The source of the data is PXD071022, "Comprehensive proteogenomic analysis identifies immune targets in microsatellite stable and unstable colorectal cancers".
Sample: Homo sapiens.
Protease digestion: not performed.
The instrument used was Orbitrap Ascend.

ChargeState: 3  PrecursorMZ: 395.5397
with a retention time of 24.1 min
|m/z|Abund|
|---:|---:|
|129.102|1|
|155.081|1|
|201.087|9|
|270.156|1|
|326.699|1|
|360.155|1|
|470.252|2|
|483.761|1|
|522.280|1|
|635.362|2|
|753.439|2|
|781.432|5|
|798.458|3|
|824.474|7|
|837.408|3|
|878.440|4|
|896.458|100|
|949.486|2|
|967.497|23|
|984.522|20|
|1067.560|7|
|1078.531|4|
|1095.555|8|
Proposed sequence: RPRELEDAQA, probability 99%
Modified residues: none
Formula: C48H81N17O18
Error: +2.3 ppm
Explained intensity: 79%
Protein match: ATP-binding cassette sub-family D member 1 (ABCD1, P33897)
Location: 436-445
Residues the ladder does not order: R1-E4
Interpreted peaks:
896.458 → b7+
967.497 → b8+
201.087 → y2-NH3+
1095.555 → b9+
1067.560 → a9+
781.432 → b6+
1078.531 → b9-NH3+
949.486 → b8-H2O+
753.439 → a6+
635.362 → b5-NH3+
522.280 → b4-NH3+
326.699 → b5++
270.156 → b4++